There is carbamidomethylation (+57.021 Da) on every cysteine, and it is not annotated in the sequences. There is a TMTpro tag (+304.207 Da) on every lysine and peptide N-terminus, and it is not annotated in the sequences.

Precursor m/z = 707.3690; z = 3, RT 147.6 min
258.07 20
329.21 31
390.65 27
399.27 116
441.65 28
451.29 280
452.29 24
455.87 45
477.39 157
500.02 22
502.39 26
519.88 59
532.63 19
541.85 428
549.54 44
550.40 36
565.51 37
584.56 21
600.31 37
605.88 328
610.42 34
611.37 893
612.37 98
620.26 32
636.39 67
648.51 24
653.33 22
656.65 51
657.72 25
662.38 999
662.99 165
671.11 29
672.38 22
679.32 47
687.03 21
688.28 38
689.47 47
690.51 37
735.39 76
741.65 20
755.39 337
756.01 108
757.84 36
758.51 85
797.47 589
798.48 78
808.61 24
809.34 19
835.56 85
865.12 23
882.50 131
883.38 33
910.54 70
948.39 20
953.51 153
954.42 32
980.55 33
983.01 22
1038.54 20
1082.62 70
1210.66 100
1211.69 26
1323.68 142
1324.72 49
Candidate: SDLDFAEQLWCK
Estimated probability: 0.99
Modifications: only the fixed ones
Elemental formula: C83[13C]14H148N18[15N]4O28S
Theoretical neutral mass: 2119.0905 Da
Mass error: -2.5 ppm
Share of listed intensity explained: 79%
Source protein: Protein zwilch homolog (ZWILCH, Q9H900)
Residues: 344-355
Measured neutral mass: 2119.085 Da
Residues whose order the peaks leave open: D2-D4
Peak labels: 399.27 y(3)++, 451.29 y(1)+, 452.29 y(1)+ 13C, 455.87 y(4)++, 477.39 b(6)++, 519.88 y(5)++, 541.85 b(7)++, 584.56 y(6)++, 605.88 b(8)++, 611.37 y(2)+, 612.37 y(2)+ 13C, 653.33 b(9)-H2O++, 662.38 b(9)++, 735.39 b(4)+, 755.39 b(10)++, 797.47 y(3)+, 835.56 b(11)++, 865.12 y(11)++, 882.50 b(5)+, 883.38 b(5)+ 13C, 910.54 y(4)+, 953.51 b(6)+, 954.42 b(6)+ 13C, 1038.54 y(5)+, 1082.62 b(7)+, 1210.66 b(8)+, 1211.69 b(8)+ 13C, 1323.68 b(9)+, 1324.72 b(9)+ 13C

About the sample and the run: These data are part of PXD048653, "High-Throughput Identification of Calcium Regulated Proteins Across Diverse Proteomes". The material is from Homo sapiens. Conditions of this sample: strain: HEK293T; material: cell lysate, soluble fraction after heating; treatment: thermal gradient 42-62 °C (PISA); fraction: 3. The enzyme used for digestion was trypsin. Mass spectrometer Orbitrap Eclipse, fragmentation CID. Low-resolution MS/MS; allow 0.5 m/z on fragment masses.